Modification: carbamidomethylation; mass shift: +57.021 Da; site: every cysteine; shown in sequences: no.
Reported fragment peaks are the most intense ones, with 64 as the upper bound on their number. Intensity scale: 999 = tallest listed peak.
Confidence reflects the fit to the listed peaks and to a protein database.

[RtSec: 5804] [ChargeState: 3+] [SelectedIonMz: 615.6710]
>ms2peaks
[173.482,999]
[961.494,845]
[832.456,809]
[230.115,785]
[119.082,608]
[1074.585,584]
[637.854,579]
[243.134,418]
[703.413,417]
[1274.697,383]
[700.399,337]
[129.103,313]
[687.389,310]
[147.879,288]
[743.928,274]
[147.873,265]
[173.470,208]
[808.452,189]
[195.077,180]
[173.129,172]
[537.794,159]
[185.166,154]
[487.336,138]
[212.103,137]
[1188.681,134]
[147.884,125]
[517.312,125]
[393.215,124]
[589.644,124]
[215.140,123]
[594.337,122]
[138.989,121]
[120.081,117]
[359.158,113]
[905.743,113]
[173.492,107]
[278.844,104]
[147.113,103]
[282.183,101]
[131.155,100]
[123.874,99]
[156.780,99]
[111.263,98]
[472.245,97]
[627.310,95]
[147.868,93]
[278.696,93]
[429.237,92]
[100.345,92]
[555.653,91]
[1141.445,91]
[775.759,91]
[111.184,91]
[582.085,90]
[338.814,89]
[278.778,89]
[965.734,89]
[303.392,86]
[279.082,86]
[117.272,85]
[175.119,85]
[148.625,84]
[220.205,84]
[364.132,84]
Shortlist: {"TQELVSLLEESEALRK": "confident"}
PTMs: none
Molecular formula: C79H137N21O29
Calculated monoisotopic mass: 1843.9891 Da
Precursor error: +1.1 ppm
Intensity explained: 51%
Species: Nitratidesulfovibrio vulgaris
Fragment ions: 147.113 [y1], 487.336 [y4], 703.413 [y6], 832.456 [y7], 961.494 [y8], 1074.585 [y9], 537.794 [y9 2+], 594.337 [y10 2+], 1274.697 [y11], 637.854 [y11 2+], 687.389 [y12 2+], 743.928 [y13 2+], 808.452 [y14 2+], 230.115 [b2], 359.158 [b3], 472.245 [b4], 129.103 [y1-H2O], 212.103 [b2-H2O], 215.140 [int(EL-CO)], 243.134 [int(EL)], 429.237 [int(ELVS)]

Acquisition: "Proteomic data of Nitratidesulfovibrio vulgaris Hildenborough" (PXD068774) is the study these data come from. Derived from Nitratidesulfovibrio vulgaris str. Hildenborough. Digestion was done with trypsin. Acquired on Orbitrap Fusion with HCD.